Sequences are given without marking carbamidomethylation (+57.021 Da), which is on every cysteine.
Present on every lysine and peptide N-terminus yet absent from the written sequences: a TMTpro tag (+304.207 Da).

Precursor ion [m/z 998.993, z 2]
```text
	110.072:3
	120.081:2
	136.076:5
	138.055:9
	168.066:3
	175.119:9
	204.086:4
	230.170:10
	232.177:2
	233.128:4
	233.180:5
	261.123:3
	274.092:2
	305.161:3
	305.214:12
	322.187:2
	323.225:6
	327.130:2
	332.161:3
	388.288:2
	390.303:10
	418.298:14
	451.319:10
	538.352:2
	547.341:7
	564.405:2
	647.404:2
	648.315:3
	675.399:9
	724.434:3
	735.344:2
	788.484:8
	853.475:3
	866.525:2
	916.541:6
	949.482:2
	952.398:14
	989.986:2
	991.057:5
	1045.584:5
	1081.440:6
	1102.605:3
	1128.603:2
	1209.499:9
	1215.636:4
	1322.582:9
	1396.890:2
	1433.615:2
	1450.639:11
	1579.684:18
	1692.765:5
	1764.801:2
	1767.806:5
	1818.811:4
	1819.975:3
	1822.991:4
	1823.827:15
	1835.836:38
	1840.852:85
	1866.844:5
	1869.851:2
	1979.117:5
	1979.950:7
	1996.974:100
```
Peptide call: IEQLQEGCSYYFR
Confidence: high, 99%
Other candidates: none found
Elemental formula: C83[13C]7H134N20[15N]2O27S
Theoretical neutral mass: 1995.9685 Da
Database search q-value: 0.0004
From protein: Titin (TTN, A0A9F5I8Y1)
Neutral mass: 1995.971 Da
Residues the ladder does not order: none
Fragment matches:
y1 175.119
y2 322.187
y4 648.315
y5 735.344
y7 952.398
y8 1081.440
y9 1209.499
y10 1322.582
y11 1450.639
y12 1579.684
b1 418.298
b2 547.341
b3 675.399
b4 788.484
b5 916.541
b6 1045.584
b7 1102.605
y2-NH3 305.161
y11-NH3 1433.615
a1 390.303
a3 647.404
precursor-H2O^2 989.986
precursor 1996.974
immonium F 120.081
immonium Y 136.076
tag ion 305.214

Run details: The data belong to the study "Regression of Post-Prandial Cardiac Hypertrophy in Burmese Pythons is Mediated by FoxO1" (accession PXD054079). The sample analysed here came from Python bivittatus. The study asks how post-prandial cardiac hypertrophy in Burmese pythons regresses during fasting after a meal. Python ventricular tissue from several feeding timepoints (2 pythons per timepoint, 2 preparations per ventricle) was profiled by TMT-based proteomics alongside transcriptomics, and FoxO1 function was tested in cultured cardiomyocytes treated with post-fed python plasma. Proteolysis: trypsin. The data come from Q Exactive HF-X. Note that fragments of known charge are reported as if singly charged.